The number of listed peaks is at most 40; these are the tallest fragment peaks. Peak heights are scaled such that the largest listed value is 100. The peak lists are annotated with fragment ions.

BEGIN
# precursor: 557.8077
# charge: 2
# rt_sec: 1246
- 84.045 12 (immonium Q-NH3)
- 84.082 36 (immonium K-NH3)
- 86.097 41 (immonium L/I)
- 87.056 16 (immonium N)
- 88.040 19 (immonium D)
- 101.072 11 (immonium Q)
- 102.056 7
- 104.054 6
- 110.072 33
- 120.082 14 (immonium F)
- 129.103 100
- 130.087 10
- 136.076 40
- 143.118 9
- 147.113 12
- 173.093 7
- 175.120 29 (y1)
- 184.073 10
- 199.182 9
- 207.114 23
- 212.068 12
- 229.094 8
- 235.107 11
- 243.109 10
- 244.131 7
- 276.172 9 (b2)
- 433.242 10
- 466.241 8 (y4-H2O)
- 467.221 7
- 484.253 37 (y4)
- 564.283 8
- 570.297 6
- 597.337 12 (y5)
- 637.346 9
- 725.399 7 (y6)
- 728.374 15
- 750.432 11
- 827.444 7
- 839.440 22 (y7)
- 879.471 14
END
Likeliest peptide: FKNQLPPDR - confident
Mods: none
Explained intensity: 41%
Bond coverage: 5 of 8
Protein: peptidylprolyl isomerase (surA, Q1PW67)
Residues: 75-83
Order not shown by the fragments: F1-K2, P6-D8

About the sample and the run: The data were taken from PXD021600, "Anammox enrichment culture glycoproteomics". Organisms in this study: Candidatus Kuenenia stuttgartensis and Candidatus Brocadia sapporoensis. Recorded for this sample: material: enrichment culture biomass. The peptides come from proteins digested with trypsin. Fragment spectra were generated by HCD and measured on Q Exactive.